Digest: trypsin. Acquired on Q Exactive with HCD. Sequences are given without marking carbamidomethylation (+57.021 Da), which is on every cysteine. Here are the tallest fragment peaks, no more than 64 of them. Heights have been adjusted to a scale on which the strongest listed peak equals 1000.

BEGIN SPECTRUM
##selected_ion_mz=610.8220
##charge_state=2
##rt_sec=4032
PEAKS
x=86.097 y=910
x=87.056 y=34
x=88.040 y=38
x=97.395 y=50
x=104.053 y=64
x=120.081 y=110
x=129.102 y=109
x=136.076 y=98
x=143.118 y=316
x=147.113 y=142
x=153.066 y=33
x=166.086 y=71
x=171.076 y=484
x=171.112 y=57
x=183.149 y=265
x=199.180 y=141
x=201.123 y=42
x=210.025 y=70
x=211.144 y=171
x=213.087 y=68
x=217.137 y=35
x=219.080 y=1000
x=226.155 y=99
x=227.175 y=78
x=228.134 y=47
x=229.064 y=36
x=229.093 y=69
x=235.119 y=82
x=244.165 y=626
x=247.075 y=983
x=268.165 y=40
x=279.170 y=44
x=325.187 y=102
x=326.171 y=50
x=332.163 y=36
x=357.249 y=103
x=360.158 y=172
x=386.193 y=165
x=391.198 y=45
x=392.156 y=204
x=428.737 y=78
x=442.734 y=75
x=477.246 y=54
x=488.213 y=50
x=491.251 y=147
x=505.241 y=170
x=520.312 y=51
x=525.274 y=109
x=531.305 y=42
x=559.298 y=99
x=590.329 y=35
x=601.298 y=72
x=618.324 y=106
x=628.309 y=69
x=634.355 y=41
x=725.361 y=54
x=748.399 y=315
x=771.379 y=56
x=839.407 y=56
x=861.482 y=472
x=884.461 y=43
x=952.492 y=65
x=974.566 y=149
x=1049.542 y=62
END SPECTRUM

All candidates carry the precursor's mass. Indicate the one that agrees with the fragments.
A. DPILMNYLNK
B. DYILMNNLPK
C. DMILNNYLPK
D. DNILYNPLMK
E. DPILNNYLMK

C = DMILNNYLPK. Counting the matched b and y ions gives 3 for A, 3 for B, 10 for C, 1 for D and 3 for E.

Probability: 0.99
Fragment matches: 86.097 = immonium L/I, 87.056 = immonium N, 88.040 = a1+, 104.053 = immonium M, 129.102 = y1-H2O+, 136.076 = immonium Y, 147.113 = y1+, 183.149 = internal LP-CO, 199.180 = internal IL-CO, 211.144 = internal LP, 219.080 = a2+, 226.155 = y2-H2O+, 227.175 = internal IL, 228.134 = internal LN, 229.064 = b2-H2O+, 229.093 = internal NN, 244.165 = y2+, 247.075 = b2+, 332.163 = a3+, 357.249 = y3+, 360.158 = b3+, 391.198 = internal NYL, 392.156 = internal NNY, 505.241 = internal LNNY, 520.312 = y4+, 634.355 = y5+, 748.399 = y6+, 861.482 = y7+, 974.566 = y8+